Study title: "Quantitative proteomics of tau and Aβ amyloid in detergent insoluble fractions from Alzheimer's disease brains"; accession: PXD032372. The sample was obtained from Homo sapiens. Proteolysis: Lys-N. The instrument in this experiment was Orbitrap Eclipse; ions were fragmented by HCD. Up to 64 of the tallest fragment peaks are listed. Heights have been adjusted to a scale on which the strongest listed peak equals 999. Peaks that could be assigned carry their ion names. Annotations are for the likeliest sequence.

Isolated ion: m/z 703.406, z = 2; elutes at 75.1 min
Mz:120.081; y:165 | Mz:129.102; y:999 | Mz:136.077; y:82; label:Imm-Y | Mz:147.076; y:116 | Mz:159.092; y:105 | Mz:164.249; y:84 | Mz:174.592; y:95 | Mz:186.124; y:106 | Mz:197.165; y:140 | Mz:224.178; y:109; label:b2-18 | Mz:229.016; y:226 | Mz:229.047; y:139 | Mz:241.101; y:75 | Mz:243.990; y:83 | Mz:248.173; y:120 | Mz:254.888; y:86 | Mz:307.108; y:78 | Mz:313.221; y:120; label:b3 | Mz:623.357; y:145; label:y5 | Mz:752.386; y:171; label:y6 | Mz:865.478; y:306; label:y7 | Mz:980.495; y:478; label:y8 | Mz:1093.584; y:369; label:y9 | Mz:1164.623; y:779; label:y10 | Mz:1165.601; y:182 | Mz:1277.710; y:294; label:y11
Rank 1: KLALDIEIATYR - 50%; else KLALDLEIATYR - 50%
Mass alone cannot separate the I and L versions.
Neutral mass: 1404.797 Da